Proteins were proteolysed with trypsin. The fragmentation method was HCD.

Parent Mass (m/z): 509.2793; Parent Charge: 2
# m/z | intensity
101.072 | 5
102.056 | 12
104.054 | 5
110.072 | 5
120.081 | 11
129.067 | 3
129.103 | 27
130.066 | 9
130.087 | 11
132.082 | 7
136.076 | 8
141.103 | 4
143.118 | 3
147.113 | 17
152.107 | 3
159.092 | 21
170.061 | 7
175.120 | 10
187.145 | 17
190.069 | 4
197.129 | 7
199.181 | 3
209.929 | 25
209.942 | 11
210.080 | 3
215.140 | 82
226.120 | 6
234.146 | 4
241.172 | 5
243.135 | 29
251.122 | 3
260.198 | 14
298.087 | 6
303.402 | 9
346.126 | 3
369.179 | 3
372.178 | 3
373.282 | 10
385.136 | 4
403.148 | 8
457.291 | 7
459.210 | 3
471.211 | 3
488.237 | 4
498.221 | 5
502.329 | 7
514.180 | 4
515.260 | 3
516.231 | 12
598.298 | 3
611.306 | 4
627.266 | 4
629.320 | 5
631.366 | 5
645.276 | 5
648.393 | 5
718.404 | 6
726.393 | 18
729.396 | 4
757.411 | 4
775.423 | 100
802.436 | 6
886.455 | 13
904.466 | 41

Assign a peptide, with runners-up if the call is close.
LEGSEELLK
Probability correct: 99%

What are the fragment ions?
y1 at 147.113; y2 at 260.198; y3 at 373.282; y4 at 502.329; y5 at 631.366; y6 at 718.404; y7 at 775.423; y8 at 904.466; b2 at 243.135; b5 at 516.231; b6 at 645.276; y1-H2O at 129.103; y1-NH3 at 130.087; y7-H2O at 757.411; y8-H2O at 886.455; b4-H2O at 369.179; b5-H2O at 498.221; b6-H2O at 627.266; a2 at 215.140; a5 at 488.237; internal SEE at 346.126; internal EEL at 372.178; internal EGSE at 403.148; internal SEEL at 459.210; E immonium at 102.056

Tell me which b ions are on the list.
b2, b5 and b6.